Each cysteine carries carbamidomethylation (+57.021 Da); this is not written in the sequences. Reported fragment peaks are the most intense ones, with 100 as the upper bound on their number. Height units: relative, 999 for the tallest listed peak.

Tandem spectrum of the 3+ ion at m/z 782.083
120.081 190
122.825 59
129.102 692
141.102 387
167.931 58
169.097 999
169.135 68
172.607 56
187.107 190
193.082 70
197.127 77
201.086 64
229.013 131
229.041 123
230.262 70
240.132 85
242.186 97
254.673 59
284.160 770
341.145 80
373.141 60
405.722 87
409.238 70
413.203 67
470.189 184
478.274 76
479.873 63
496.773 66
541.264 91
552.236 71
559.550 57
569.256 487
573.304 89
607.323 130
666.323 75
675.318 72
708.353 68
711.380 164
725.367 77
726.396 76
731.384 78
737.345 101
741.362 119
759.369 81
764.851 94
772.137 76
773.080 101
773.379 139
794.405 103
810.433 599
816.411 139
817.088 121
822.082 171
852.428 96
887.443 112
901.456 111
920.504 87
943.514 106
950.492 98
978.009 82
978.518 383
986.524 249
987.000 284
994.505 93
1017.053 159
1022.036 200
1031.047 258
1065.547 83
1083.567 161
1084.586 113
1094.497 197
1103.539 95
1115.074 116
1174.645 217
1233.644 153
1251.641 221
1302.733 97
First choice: KIPENEVPAPVKPVTDSTSAPAP (90%)
Mods: none
Formula: C104H170N26O35
Intensity explained: 47%
Source protein: Intersectin-1 (ITSN1, Q15811)
Protein positions: 803-825
Taxon: Homo sapiens
Observed mass: 2343.227 Da
Fragment annotation:
169.097,y2-H2O
187.107,y2
240.132,int(APA)
242.186,b2
284.160,y3
341.145,int(PEN)
405.722,b7²⁺
413.203,int(PVTD)
470.189,int(PENE)
569.256,int(PENEV)
810.433,b7
978.518,b9
986.524,b19-H2O²⁺
987.000,b19-NH3²⁺
994.505,y20-H2O²⁺
1022.036,b20-H2O²⁺
1031.047,b20²⁺
1115.074,b22²⁺
1174.645,b11
1251.641,y13-H2O
1302.733,b12

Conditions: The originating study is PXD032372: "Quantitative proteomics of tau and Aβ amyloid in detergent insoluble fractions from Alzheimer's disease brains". The specimen is from Homo sapiens. The sample: material: frontal cortex; clinical group: Alzheimer's disease. The proteins had been digested by Lys-N. Fragmentation by HCD; spectra measured on Orbitrap Eclipse.